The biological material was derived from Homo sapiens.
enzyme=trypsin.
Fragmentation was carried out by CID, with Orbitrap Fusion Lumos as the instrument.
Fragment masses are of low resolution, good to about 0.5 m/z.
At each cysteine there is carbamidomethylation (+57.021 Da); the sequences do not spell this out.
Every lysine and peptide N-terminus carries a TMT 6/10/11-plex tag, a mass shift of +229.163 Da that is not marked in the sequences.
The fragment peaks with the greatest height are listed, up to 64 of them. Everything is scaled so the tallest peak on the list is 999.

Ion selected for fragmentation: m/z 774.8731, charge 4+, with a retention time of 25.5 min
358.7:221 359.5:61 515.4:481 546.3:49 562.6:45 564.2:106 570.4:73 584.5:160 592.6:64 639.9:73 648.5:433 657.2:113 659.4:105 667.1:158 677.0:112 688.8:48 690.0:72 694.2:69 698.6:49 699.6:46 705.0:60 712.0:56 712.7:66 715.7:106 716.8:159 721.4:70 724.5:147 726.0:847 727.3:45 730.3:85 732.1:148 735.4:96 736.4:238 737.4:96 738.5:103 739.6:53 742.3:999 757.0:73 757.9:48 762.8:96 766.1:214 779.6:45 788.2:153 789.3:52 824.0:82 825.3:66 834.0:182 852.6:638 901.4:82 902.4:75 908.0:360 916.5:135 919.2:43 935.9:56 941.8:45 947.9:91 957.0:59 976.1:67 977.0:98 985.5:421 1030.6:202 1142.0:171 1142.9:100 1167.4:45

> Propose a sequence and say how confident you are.
STQIENQHQGAQDTSDLMS(+79.97)PSKR [almost certain, 98%]

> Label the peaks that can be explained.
{"y4++": 358.7, "y14++": 901.4, "b3+ +STQ": 546.3, "b4+ +I": 659.4, "b7+ +ENQ": 1030.6, "b8++ +H": 584.5, "b9++ +Q": 648.5, "b10++ +G": 677.0, "b11++ +A": 712.7, "b13++ +QD": 834.0, "b16++ +TSD": 985.5, "y10-H3PO4++": 667.1, "y11-H3PO4++": 724.5, "y13-H3PO4++": 824.0, "y14-H3PO4++": 852.6, "b19-H3PO4++": 1142.0, "y7-H3PO4++ or y2-NH3+": 515.4, "y6-H3PO4+ or y15-H3PO4++": 916.5}

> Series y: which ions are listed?
y4 and y14.

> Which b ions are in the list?
b3, b4, b7, b8, b9, b10, b11, b13 and b16.